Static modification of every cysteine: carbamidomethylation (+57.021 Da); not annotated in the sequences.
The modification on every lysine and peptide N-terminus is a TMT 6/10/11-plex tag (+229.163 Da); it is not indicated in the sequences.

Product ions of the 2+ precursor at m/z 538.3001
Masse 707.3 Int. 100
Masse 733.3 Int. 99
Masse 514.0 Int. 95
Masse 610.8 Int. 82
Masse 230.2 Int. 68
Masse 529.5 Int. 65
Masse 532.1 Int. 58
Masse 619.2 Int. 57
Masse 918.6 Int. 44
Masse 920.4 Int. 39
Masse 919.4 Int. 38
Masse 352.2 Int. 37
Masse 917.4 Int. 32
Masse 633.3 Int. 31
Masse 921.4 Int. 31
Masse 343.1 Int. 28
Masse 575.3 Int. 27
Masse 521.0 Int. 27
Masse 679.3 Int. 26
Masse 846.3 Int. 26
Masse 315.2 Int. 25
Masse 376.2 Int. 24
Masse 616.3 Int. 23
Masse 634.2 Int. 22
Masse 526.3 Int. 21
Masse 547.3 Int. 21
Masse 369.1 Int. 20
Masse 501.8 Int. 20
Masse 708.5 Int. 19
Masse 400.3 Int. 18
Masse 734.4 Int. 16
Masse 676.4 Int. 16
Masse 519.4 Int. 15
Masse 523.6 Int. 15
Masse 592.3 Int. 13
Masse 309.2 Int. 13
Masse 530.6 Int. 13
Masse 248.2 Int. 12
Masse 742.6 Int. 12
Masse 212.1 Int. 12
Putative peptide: IGFCPPR - highly likely, 95%
Modifications: only the fixed ones
Elemental formula: C46[13C]4H79N12[15N]O11S
Calculated monoisotopic mass: 1074.5847 Da
Mass error: +0.9 ppm
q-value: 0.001
Neutral mass: 1074.586 Da
Order not shown by the fragments: P5-R7
Fragment matches:
- 369.1: y3
- 676.4: y5
- 733.3: y6
- 343.1: b1
- 400.3: b2
- 547.3: b3
- 707.3: b4
- 315.2: a1
- 519.4: a3
- 679.3: a4
- 529.5: precursor-H2O++
- 708.5: b4 isotope
- 734.4: y6 isotope

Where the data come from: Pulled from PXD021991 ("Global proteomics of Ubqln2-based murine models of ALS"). The study's record names Homo sapiens and Mus musculus. Enzyme used for proteolysis: trypsin. Fragmentation = CID. Expect fragment mass errors of up to 0.5 m/z.